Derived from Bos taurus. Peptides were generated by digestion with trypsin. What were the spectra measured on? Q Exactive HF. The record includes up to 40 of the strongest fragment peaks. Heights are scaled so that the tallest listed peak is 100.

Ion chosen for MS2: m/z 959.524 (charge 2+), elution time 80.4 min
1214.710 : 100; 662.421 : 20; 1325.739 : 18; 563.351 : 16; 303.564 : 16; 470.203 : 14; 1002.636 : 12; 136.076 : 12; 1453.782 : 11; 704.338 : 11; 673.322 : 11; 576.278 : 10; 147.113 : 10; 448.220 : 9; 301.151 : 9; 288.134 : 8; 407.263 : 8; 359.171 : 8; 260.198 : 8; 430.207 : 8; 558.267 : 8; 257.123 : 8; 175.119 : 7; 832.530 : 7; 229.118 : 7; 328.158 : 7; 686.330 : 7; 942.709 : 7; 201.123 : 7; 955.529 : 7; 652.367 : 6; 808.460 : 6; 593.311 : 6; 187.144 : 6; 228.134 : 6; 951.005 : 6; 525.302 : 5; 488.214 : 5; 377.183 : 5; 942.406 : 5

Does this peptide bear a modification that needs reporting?
No, nothing to report.

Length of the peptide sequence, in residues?
19 residues in total.

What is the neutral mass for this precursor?
(m/z − 1.00728) × 2 = 1917.033 Da.

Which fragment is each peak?
ion	m/z
y1	147.113
internal-QQ	257.123
y2	260.198
b3-H2O	288.134
internal-GTAA	301.151
b4-H2O	359.171
b4	377.183
y3	407.263
b5-H2O	430.207
b5	448.220
b6-H2O	558.267
y5	563.351
b6	576.278
y6	662.421
b7-H2O	686.330
b7	704.338
y8	832.530
precursor-NH3^2	951.005
y10	1002.636
y12	1214.710
y13-NH3	1325.739

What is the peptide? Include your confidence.
1. FGTAAQQPDGLAVVGVFLK, confident, 99%

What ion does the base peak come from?
The annotation at m/z 1214.710 is y12, which stands for the last 12 residues (PDGLAVVGVFLK), charge 1+.

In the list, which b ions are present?
b4, b5, b6 and b7.

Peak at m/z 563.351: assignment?
The m/z 563.351 peak is y5, meaning the last 5 residues (GVFLK), charge 1+.